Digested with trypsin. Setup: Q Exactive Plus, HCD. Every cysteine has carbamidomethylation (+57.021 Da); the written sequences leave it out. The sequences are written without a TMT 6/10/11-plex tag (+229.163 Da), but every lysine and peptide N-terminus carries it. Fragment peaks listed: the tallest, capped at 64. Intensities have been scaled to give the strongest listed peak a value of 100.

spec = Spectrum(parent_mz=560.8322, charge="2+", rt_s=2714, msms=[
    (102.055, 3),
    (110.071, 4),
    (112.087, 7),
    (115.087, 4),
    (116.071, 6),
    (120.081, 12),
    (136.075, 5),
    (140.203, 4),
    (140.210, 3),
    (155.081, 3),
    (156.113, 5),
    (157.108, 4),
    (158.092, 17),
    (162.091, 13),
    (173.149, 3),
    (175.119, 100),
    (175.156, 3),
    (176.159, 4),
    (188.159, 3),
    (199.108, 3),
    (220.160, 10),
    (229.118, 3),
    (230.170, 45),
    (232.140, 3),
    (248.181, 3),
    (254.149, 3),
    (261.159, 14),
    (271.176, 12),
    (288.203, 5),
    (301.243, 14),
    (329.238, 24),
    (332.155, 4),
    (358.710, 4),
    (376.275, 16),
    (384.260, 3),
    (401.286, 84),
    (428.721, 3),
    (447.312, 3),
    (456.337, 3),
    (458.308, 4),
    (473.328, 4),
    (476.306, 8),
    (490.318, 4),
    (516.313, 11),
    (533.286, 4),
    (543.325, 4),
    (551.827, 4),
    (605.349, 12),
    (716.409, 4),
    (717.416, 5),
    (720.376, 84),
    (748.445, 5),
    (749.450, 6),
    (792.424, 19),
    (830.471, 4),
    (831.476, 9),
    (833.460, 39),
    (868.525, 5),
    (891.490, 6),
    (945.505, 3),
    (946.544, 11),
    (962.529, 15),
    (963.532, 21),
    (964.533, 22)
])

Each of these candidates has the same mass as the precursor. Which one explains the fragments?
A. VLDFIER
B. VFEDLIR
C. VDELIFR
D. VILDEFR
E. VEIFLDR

Selected: B, VFEDLIR.

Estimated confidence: 99%
Fragment ions: y1 175.119, b4 720.376, y3 401.286, tag ion 230.170, b5 833.460, b1 329.238, y6 792.424, y1-NH3 158.092, a1 301.243, y2-NH3 271.176, b3 605.349, imm(F) 120.081, y4 516.313, b6 946.544, b2 476.306, imm(R-NH3) 112.087, y2 288.203, parent-H2O(2+) 551.827, y1-H2O 157.108, y3-NH3 384.260, imm(E) 102.055, internal DL 229.118